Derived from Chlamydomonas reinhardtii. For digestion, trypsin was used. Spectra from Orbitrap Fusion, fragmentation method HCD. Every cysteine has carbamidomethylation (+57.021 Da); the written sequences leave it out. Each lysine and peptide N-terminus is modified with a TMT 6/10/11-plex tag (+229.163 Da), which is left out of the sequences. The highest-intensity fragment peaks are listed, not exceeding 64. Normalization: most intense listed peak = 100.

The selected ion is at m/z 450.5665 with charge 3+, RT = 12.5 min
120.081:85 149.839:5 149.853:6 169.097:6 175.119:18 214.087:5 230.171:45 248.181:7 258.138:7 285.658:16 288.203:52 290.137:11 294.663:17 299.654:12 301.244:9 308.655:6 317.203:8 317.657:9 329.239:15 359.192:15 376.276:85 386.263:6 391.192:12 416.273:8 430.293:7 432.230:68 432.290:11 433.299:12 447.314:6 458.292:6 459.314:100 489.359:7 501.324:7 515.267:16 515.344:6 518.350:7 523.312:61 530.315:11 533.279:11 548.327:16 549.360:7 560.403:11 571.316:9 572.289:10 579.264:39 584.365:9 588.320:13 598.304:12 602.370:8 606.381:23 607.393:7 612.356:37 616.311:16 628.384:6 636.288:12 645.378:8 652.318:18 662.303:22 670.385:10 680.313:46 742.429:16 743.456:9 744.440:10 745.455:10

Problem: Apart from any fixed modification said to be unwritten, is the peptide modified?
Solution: Yes. Reportable: oxidation on M3 and oxidation on M6.

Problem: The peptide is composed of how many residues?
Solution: It has 7 residues.

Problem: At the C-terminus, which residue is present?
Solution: K (lysine).

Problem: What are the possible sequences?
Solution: SDM(ox)TFM(ox)K (near certain)

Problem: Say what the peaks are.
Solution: 120.081 -> immonium F, 230.171 -> cleaved tag, 317.203 -> b1, 376.276 -> y1, 432.230 -> b2, 459.314 -> y2-CH4SO, 515.267 -> b3-CH4SO, 523.312 -> y2, 579.264 -> b3, 606.381 -> y3-CH4SO, 616.311 -> b4-CH4SO, 652.318 -> a4, 662.303 -> b4-H2O, 670.385 -> y3, 680.313 -> b4

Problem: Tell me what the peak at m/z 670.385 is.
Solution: m/z 670.385: y3, the last 3 residues (FMK), charge 1+.

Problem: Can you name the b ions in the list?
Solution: b1, b2, b3 and b4.